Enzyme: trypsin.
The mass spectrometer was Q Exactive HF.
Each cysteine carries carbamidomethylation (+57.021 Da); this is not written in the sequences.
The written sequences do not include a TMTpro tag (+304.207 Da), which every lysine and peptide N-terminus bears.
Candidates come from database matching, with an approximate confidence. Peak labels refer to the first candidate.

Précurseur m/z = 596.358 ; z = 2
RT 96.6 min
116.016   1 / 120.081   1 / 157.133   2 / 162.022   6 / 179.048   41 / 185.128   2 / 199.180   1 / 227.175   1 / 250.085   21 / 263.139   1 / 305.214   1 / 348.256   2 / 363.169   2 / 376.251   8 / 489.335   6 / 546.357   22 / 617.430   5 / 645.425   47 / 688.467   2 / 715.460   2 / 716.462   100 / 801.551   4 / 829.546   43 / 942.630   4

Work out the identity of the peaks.
179.048 -> y(1), 250.085 -> y(2), 363.169 -> y(3), 376.251 -> b(1), 489.335 -> b(2), 546.357 -> b(3), 645.425 -> b(4), 716.462 -> b(5), 829.546 -> b(6), 942.630 -> b(7), 348.256 -> a(1), 617.430 -> a(4), 688.467 -> a(5), 801.551 -> a(6), 157.133 -> internal AL-CO, 185.128 -> internal AL, 199.180 -> internal LL-CO, 227.175 -> internal LL, 305.214 -> cleaved tag

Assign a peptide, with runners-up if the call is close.
ALGVALLAC
Assignment confidence: high, 99%

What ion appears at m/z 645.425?
m/z: 645.425 | Ion: b(4) | Description: the first 4 residues (ALGV), charge 1+

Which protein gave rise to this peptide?
Neurochondrin (Ncdn, O35095), residues 105 to 113.